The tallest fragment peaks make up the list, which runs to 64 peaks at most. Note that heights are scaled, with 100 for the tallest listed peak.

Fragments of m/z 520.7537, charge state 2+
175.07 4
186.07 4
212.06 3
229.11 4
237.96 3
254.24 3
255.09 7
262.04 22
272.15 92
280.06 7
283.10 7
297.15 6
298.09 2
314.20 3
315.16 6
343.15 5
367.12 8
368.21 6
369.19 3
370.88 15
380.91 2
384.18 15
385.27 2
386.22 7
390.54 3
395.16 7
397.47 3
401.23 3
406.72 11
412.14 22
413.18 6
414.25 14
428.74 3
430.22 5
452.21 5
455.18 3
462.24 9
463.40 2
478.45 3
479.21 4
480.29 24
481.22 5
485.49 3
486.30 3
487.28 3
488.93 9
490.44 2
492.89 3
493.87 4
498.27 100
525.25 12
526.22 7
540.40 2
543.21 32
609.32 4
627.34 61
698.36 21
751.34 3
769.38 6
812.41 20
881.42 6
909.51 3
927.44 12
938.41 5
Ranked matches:
#1 [+27.9949]-ISNAEPEPR 0.50
#2 IS[+27.9949]NAEPEPR 0.35
The site of the modification is ambiguous.
Observed mass: 1039.493 Da
Assignments (top candidate):
y4: 498.27
y2: 272.15
y5: 627.34
b5: 543.21
y4-H2O: 480.29
y6: 698.36
y7: 812.41
y3-NH3: 384.18
b4: 414.25
b5-H2O: 525.25
y7^2+: 406.72
a4: 386.22
b7: 769.38
y8-H2O: 881.42
a3: 315.16
b3: 343.15
y1: 175.07
y5-H2O: 609.32
b2: 229.11
y2-H2O: 254.24
b7-H2O: 751.34
y3: 401.23
y5^2+: 314.20
y3-NH3 iso1: 385.27

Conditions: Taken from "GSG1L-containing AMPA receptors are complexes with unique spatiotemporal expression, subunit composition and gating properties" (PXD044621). Taxonomy: Rattus norvegicus. Recorded for this sample: material: brain membranes; extract: affinity purified protein complexes, in-gel tryptic digest. Proteolytic enzyme: trypsin. The instrument used was LTQ Orbitrap Elite. The fragment scans are low resolution (about ±0.5 m/z).